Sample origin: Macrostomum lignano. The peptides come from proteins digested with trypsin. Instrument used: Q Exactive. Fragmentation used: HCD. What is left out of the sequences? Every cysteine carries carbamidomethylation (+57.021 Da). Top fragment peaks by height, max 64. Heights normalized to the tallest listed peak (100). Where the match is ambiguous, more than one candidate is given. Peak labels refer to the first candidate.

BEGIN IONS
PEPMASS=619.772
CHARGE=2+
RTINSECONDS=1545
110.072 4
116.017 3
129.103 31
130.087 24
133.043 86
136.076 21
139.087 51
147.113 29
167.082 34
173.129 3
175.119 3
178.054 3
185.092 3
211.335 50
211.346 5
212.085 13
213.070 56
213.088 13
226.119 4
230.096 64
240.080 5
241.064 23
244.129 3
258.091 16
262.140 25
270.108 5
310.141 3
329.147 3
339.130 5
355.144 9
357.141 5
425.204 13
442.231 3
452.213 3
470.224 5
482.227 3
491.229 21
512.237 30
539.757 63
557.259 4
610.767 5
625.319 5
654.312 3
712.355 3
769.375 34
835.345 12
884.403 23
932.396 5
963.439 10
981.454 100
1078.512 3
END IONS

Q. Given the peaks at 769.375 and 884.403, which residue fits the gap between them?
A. The difference is 115.028, which corresponds to aspartate (D), residue mass 115.027.

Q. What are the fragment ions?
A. y9 (981.454), a1 (133.043), a2 (230.096), y10++ (539.757), y7 (769.375), y1-H2O (129.103), y4 (512.237), y1 (147.113), y2 (262.140), y1-NH3 (130.087), y8 (884.403), y9++ (491.229), immonium Y (136.076), b2 (258.091), y3 (425.204), int PD (213.088), y9-H2O (963.439), b3 (355.144), b2-H2O (240.080), int PDGSL (470.224), y5 (625.319), int PDG (270.108), int PDGS (357.141), precursor-H2O++ (610.767), int PDGSLS (557.259), y2-H2O (244.129), y10 (1078.512), int PPD (310.141), int PD-CO (185.092), y6 (712.355), y9-H2O++ (482.227)

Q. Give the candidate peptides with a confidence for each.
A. CPPDGSLSYDK
Confidence in the match: 0.99

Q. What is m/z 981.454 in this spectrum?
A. m/z 981.454 corresponds to y9, i.e. the last 9 residues (PDGSLSYDK), charge 1+.

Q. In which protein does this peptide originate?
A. Uncharacterized protein (BOX15_Mlig031165g1, A0A267DNS2), residues 45 to 55.